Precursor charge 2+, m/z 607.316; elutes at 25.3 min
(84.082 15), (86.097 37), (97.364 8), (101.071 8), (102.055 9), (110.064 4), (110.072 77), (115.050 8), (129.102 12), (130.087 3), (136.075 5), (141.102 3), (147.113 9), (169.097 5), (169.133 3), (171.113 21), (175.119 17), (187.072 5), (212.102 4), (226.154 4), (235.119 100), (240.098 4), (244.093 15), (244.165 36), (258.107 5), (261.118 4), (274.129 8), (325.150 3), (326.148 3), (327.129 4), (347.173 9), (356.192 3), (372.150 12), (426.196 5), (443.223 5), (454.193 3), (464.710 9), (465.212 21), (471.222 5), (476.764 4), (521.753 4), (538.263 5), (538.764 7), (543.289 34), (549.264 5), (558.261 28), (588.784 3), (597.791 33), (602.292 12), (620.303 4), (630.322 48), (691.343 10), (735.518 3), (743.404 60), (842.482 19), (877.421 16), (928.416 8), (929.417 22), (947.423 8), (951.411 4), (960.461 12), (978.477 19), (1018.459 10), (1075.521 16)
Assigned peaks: y_7 = 743.404; y_6 = 630.322; L/I immonium = 86.097; y_5 = 543.289; y_8 = 842.482; y_1 = 175.119; b_3 = 244.093; b_4 = 372.150; E immonium = 102.055; b_2 = 115.050; Q immonium = 101.071; a_5 = 443.223; b_5 = 471.222; y_9-H2O²⁺ = 476.764; b_5-NH3 = 454.193
First choice: GGEQVLSPEAAR - probable
PTMs: none
Cleavages seen: 7 of 11
From protein: Peptidoglycan glycosyltransferase (Pden_0585, A1AZK3)
Protein positions: 463-474
Species: Paracoccus denitrificans
Observed mass: 1212.617 Da

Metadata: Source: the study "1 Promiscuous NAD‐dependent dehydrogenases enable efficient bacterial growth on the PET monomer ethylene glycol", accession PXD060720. The sample was obtained from Paracoccus denitrificans SD1. Enzymatic digestion was performed using trypsin. Mass spectrometer Orbitrap Exploris 480, fragmentation HCD.